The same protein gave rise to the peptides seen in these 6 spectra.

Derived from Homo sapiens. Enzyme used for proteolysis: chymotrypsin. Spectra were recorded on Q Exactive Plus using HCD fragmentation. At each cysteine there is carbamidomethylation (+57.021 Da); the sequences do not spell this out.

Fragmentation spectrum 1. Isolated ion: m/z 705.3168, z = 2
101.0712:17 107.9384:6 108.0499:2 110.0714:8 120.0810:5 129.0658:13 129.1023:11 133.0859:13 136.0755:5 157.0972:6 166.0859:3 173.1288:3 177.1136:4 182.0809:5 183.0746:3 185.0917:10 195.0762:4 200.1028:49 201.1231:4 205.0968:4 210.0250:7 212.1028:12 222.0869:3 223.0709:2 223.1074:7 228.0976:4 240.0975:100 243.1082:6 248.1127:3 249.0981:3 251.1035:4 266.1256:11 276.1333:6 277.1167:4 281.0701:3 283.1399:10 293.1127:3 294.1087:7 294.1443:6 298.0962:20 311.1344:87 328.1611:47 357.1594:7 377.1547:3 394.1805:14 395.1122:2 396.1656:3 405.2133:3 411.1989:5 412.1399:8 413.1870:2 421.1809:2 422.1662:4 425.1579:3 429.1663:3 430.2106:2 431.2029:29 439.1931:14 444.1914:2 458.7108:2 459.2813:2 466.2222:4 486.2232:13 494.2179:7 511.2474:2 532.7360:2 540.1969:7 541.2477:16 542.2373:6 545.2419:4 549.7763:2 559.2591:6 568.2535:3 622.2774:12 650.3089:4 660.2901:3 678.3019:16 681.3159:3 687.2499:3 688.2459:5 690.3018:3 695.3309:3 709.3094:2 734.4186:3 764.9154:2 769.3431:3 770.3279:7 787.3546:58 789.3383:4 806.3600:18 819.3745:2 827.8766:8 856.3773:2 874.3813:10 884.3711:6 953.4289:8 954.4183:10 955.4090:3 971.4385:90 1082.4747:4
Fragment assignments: y1 = 166.0859, y2 = 294.1443, y3 = 431.2029, y4 = 559.2591, y5 = 690.3018, y6 = 787.3546, y6(2+) = 394.1805, y7 = 874.3813, y8 = 971.4385, y8(2+) = 486.2232, b2 = 240.0975, b3 = 311.1344, b4 = 439.1931, y2-18 = 276.1333, y2-17 = 277.1167, y4-17 = 542.2373, y6-17 = 770.3279, y7-18 = 856.3773, y8-18 = 953.4289, y8-17 = 954.4183, y9-17 = 1082.4747, y9-18(2+) = 541.2477, b2-18 = 222.0869, b2-17 = 223.0709, b3-17 = 294.1087, b4-18 = 421.1809, b4-17 = 422.1662, a2 = 212.1028, a3 = 283.1399, a4 = 411.1989, PS-28 internal = 157.0972, PS internal = 185.0917, QA internal = 200.1028, QH internal = 266.1256, QAQ internal = 328.1611, PMQ internal = 357.1594, PSPM internal = 413.1870, SPMQ internal = 444.1914, PMQH internal = 494.2179, PMQHQ internal = 622.2774, PSPMQH internal = 678.3019, immonium Q = 101.0712, immonium H = 110.0714, immonium F = 120.0810
ID: [-17.0265]-QQAQPSPMQHQF
How sure: almost certain
Other possibilities: none

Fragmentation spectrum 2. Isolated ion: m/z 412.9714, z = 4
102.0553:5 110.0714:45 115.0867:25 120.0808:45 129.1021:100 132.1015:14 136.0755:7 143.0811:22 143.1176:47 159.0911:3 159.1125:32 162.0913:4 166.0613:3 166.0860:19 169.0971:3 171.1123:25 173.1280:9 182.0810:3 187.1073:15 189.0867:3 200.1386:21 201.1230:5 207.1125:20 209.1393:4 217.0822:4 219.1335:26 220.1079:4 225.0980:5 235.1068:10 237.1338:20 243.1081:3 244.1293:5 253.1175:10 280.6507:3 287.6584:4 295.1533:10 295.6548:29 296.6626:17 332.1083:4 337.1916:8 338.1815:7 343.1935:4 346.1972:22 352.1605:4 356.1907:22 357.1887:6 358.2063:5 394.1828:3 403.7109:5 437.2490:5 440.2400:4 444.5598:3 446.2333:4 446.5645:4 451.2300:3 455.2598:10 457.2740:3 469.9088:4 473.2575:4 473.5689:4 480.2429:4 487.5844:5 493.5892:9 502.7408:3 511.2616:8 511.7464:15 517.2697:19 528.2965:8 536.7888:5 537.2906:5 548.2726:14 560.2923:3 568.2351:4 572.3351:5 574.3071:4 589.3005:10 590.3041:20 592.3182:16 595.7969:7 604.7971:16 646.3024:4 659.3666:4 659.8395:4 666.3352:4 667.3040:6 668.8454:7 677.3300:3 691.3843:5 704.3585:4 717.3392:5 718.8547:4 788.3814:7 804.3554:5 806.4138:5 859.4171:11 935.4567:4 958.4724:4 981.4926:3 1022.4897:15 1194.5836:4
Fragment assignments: y1 = 132.1015, y2 = 219.1335, y3 = 356.1907, y4 = 455.2598, y5 = 592.3182, y5(2+) = 296.6626, y6 = 691.3843, y6(2+) = 346.1972, y7 = 806.4138, y7(2+) = 403.7109, y8 = 935.4567, y9 = 1022.4897, y9(2+) = 511.7464, y11(2+) = 604.7971, y12(2+) = 668.8454, y12(3+) = 446.2333, y13(2+) = 704.3585, y13(3+) = 469.9088, y14(3+) = 493.5892, y15(3+) = 517.2697, b2 = 171.1123, b10 = 958.4724, y2-18 = 201.1230, y3-18 = 338.1815, y4-18 = 437.2490, y5-18 = 574.3071, y5-18(2+) = 287.6584, y6-18(2+) = 337.1916, y9-18(2+) = 502.7408, y11-18(2+) = 595.7969, y12-18(2+) = 659.8395, b12-17(2+) = 589.3005, a2 = 143.1176, SED internal = 332.1083, DVH internal = 352.1605, AAKS internal = 358.2063, DVHV internal = 451.2300, VHVH internal = 473.2575, immonium E = 102.0553, immonium H = 110.0714, y12(3+) 13C = 446.5645
ID: VAAAKSVSEDVHVHSL
How sure: almost certain
Other possibilities: none

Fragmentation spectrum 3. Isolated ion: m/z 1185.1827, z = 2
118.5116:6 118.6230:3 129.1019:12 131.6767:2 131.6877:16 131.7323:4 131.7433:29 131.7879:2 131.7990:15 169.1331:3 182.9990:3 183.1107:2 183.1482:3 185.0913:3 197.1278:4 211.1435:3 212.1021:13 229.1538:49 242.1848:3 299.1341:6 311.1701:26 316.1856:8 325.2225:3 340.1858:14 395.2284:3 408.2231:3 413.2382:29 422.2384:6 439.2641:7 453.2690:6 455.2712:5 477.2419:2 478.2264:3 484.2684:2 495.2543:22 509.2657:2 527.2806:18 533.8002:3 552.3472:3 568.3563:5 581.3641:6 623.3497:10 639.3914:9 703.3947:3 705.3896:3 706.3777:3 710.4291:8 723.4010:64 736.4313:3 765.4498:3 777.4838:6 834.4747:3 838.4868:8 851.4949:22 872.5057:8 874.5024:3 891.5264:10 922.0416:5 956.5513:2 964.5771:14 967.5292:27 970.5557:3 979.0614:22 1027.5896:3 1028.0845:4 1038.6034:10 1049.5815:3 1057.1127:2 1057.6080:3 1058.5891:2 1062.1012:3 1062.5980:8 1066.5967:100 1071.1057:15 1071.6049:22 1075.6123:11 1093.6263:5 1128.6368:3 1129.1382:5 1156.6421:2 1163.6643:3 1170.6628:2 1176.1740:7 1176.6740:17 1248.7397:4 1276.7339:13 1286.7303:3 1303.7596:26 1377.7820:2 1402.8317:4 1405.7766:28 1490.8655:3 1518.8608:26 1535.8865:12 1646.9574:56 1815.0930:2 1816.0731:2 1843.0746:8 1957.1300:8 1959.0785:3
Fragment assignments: y2 = 229.1538, y3 = 316.1856, y4 = 413.2382, y5 = 527.2806, y7 = 723.4010, y8 = 851.4949, y9 = 964.5771, y10 = 1093.6263, y12 = 1303.7596, y13 = 1402.8317, b4 = 455.2712, b5 = 568.3563, b6 = 639.3914, b7 = 710.4291, b8 = 838.4868, b9 = 967.5292, b10 = 1066.5967, b12 = 1276.7339, b13 = 1405.7766, b13(2+) = 703.3947, b14 = 1518.8608, b15 = 1646.9574, b16(2+) = 872.5057, b17 = 1843.0746, b17(2+) = 922.0416, b18 = 1957.1300, b18(2+) = 979.0614, b19(2+) = 1027.5896, b20(2+) = 1071.1057, y2-18 = 211.1435, y4-18 = 395.2284, y5-18 = 509.2657, y7-18 = 705.3896, y7-17 = 706.3777, y8-17 = 834.4747, y10-18 = 1075.6123, y12-17 = 1286.7303, b18-17(2+) = 970.5557, b20-18(2+) = 1062.1012, b20-17(2+) = 1062.5980, a10 = 1038.6034, a12 = 1248.7397, a13 = 1377.7820, a14 = 1490.8655, p-18(2+) = 1176.1740, p-17(2+) = 1176.6740, VP-28 internal = 169.1331, PS internal = 185.0913, VP internal = 197.1278, NP internal = 212.1021, IK internal = 242.1848, NPS internal = 299.1341, PVN internal = 311.1701, KPV internal = 325.2225, PIE internal = 340.1858, PVNP internal = 408.2231, KPVN internal = 439.2641, PIEI internal = 453.2690, PVNPS internal = 495.2543, PIEIK internal = 581.3641, b19(2+) 13C = 1028.0845, b20(2+) 13C = 1071.6049
ID: ALNRIAAQEVPIEIKPVNPSPL
How sure: almost certain
Other possibilities: none

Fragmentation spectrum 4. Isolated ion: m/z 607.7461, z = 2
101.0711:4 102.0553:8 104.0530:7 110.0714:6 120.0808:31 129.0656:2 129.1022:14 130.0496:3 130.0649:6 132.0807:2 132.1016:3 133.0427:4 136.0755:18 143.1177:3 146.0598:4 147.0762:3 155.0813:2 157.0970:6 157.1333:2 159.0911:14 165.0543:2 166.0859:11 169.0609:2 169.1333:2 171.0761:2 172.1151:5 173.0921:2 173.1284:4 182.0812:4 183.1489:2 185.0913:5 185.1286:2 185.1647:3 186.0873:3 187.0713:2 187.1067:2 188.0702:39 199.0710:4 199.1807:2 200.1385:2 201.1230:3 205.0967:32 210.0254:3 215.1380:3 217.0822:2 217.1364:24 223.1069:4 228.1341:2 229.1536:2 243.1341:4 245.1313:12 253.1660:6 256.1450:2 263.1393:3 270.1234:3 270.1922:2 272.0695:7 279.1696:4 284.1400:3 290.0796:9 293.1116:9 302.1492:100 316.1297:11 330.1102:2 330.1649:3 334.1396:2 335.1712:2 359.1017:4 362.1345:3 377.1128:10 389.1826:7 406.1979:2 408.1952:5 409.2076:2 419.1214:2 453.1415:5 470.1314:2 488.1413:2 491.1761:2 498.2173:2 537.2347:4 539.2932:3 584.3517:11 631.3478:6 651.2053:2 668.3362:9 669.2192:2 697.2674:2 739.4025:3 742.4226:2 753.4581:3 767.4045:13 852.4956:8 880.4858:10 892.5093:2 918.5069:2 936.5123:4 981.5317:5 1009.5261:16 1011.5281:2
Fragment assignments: y1 = 205.0967, y2 = 302.1492, y3 = 389.1826, b2 = 245.1313, b3 = 408.1952, b4 = 537.2347, b5 = 697.2674, y2-18 = 284.1400, a2 = 217.1364, CES-18 internal = 359.1017, CES internal = 377.1128, LYE internal = 406.1979, ECE internal = 419.1214, YEC internal = 453.1415, immonium E = 102.0553, immonium M = 104.0530, immonium C(cam) = 133.0427, immonium Y = 136.0755, immonium W = 159.0911
ID: MLYECESPW
How sure: almost certain
Other possibilities: none

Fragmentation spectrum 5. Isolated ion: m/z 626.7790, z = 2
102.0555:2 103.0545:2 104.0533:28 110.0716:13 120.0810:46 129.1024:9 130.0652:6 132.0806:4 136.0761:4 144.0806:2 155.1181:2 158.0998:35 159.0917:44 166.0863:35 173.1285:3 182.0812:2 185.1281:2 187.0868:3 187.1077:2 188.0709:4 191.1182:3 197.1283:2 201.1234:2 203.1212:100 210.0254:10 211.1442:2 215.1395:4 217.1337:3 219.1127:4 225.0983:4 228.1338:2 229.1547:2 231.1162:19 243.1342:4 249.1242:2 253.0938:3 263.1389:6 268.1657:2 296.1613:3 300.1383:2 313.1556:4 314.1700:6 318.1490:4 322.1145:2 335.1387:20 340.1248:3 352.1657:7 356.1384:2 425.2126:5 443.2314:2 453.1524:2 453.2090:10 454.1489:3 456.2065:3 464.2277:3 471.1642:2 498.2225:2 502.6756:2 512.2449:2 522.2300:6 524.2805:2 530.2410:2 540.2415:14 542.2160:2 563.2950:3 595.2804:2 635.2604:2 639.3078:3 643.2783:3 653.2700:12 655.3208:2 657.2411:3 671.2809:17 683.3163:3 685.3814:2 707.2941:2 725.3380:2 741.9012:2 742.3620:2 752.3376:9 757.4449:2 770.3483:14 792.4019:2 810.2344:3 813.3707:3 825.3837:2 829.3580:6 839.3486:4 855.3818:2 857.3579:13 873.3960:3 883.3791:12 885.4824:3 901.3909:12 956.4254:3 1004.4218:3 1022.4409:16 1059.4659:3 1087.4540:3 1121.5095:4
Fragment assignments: y1 = 166.0863, y2 = 352.1657, y5 = 707.2941, y8 = 1022.4409, y9 = 1121.5095, b2 = 231.1162, b3 = 318.1490, b6 = 683.3163, b7 = 770.3483, b8 = 901.3909, y8-18 = 1004.4218, b3-18 = 300.1383, b7-18 = 752.3376, b8-18 = 883.3791, a2 = 203.1212, a6 = 655.3208, a8 = 873.3960, SL-28 internal = 173.1285, VS internal = 187.1077, SL internal = 201.1234, HS internal = 225.0983, DH internal = 253.0938, DHS-18 internal = 322.1145, DHS internal = 340.1248, HSM internal = 356.1384, SLDH internal = 453.2090, DHSM internal = 471.1642, HSMW internal = 542.2160, immonium M = 104.0533, immonium H = 110.0716, immonium F = 120.0810, immonium W = 159.0917
ID: MVSLDHSMWF
How sure: almost certain
Other possibilities: none

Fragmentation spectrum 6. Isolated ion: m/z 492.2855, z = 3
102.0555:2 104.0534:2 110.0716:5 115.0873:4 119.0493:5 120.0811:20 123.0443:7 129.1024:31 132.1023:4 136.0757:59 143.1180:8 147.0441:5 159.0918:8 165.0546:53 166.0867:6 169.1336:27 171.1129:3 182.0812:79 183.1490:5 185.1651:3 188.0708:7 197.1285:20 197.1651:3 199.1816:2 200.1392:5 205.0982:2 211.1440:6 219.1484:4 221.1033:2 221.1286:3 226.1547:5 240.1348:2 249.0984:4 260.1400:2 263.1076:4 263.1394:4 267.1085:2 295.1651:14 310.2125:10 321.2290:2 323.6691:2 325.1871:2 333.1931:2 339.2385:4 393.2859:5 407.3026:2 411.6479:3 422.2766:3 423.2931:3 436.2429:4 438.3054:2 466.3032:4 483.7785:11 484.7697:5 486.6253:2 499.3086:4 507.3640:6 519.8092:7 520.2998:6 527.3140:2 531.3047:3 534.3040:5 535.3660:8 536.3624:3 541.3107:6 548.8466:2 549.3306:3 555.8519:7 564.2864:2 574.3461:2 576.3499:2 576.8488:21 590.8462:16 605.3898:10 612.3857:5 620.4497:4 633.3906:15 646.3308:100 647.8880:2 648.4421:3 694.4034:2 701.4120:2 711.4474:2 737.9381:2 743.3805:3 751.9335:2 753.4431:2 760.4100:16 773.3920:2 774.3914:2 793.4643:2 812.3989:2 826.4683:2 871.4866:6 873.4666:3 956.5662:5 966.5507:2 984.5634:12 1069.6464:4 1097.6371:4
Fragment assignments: y1 = 182.0812, y2 = 295.1651, b5 = 531.3047, b6 = 646.3308, b6(2+) = 323.6691, b7 = 743.3805, b8 = 871.4866, b8(2+) = 436.2429, b9 = 984.5634, b10(2+) = 541.3107, b11(2+) = 590.8462, b9-18 = 966.5507, b9-18(2+) = 483.7785, a2 = 219.1484, a9 = 956.5662, PV-28 internal = 169.1336, LP-28 internal = 183.1490, PV internal = 197.1285, LP internal = 211.1440, PK internal = 226.1547, LPV internal = 310.2125, PKL internal = 339.2385, KLPV internal = 438.3054, PKLPVL internal = 648.4421, immonium F = 120.0811, immonium Y = 136.0757
ID: FVRAGDPKLPVLY
How sure: almost certain
Other possibilities: none

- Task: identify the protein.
  Acyl-coenzyme A thioesterase 8 (ACOT8, O14734).

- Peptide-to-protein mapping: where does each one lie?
  VAAAKSVSEDVHVHSL (65-80), FVRAGDPKLPVLY (84-96), QQAQPSPMQHQF (129-140), ALNRIAAQEVPIEIKPVNPSPL (174-195), MVSLDHSMWF (252-261), MLYECESPW (271-279).

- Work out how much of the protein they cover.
  26% coverage, from 82 of 319 residues.